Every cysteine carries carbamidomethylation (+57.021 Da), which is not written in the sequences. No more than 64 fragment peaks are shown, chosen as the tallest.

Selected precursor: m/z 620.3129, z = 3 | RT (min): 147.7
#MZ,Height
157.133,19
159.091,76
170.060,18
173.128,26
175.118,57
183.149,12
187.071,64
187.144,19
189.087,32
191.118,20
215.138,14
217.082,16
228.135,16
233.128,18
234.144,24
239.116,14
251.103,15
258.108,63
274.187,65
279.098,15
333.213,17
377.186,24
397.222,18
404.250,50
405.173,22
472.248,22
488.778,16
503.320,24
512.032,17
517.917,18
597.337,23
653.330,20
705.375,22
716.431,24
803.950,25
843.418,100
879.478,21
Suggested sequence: ADAFIYDSPYNVVAVSK 99%
Modifications: none
Elemental formula: C86H127N19O27
Mass error: +1.1 ppm
Explained intensity: 29%
Bonds covered: 9 of 16
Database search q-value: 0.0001
Identified fragments: b_2 = 187.071, b_3 = 258.108, y_4 = 404.250, y_5 = 503.320, y_2 = 234.144, y_7 = 716.431, b_4 = 405.173, y_3 = 333.213, y_9++ = 488.778

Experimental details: Taxon: Pseudomonas aeruginosa PAO1. Sample conditions: material: cells; medium: M9 minimal medium; time: 16 h (mid-log phase). Enzyme: trypsin. Mass spectrometer: Q Exactive.